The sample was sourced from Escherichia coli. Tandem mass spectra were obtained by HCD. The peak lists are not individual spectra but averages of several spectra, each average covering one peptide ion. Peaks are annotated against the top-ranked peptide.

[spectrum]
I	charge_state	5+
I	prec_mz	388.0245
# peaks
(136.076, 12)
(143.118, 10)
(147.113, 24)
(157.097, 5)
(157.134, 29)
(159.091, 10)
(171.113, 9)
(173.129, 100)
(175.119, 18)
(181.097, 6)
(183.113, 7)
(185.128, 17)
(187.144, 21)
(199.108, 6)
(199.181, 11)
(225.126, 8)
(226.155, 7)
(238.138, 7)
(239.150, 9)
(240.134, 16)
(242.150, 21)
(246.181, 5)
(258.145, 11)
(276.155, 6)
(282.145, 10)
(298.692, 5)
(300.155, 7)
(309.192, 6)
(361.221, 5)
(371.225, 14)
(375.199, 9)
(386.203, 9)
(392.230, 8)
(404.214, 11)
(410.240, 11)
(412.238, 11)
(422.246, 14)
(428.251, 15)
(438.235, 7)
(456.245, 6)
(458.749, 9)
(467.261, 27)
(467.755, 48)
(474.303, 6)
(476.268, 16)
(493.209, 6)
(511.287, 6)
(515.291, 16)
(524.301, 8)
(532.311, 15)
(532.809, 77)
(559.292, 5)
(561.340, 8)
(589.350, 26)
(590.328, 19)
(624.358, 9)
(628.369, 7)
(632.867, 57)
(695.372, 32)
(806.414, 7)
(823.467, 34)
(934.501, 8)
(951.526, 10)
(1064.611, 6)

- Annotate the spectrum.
  immonium Y at 136.076, y1 at 147.113, PT-CO internal at 171.113, PT-H2O internal at 181.097, PT internal at 199.108, KP internal at 226.155, LQ internal at 242.150, y2-H2O at 258.145, y2 at 276.155, PTT-H2O internal at 282.145, PTT internal at 300.155, y3-H2O at 386.203, y3 at 404.214, y6++ at 412.238, y10+++ at 422.246, KPTT internal at 428.251, y7-H2O++ at 467.261, y7-NH3++ at 467.755, y7++ at 476.268, y8-NH3++ at 524.301, y4 at 532.311, y8++ at 532.809, b5 at 559.292, y9++ at 589.350, y10-NH3++ at 624.358, y10++ at 632.867, y5 at 695.372, y6 at 823.467, y7-NH3 at 934.501, y7 at 951.526, y8 at 1064.611

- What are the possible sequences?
  MKPTTISLLQKYKQEK
ID confidence: secure
Next best: none in contention